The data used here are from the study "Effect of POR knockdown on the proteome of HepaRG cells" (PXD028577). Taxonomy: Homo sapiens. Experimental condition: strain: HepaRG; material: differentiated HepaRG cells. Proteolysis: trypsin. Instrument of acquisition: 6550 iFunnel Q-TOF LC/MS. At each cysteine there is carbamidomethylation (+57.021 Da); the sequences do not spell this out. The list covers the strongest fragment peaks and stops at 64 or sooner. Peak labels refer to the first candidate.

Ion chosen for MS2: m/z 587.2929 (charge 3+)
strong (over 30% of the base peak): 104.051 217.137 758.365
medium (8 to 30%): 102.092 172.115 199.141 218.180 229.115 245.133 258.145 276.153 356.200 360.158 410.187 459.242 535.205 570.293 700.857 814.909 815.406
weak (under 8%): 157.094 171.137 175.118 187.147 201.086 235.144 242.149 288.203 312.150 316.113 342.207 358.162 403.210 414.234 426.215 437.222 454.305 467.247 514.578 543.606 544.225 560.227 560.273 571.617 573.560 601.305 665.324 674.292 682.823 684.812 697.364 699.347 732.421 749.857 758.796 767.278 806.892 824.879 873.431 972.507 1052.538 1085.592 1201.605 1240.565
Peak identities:
y2	276.15
y8	873.43
y8++	437.22
y9	972.51
y10	1085.59
y12++	665.32
y13++	700.86
y14++	758.37
y15++	814.91
y15+++	543.61
b2	245.13
b3	360.16
y2-H2O	258.15
y6-H2O	697.36
y14-NH3++	749.86
a2	217.14
AE internal	201.09
LD internal	229.12
DAE internal	316.11
EDI internal	358.16
Imm-M	104.05
y15++ iso1	815.41
Best hit: MLDAEDIVGTARPDEK
Assignment confidence: 0.90
Calculated mass: 1758.8458 Da | Mass error: +6.3 ppm | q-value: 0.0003 | Neutral mass: 1758.857 Da | Residues the ladder does not order: E5-D6, G9-D14, E15-K16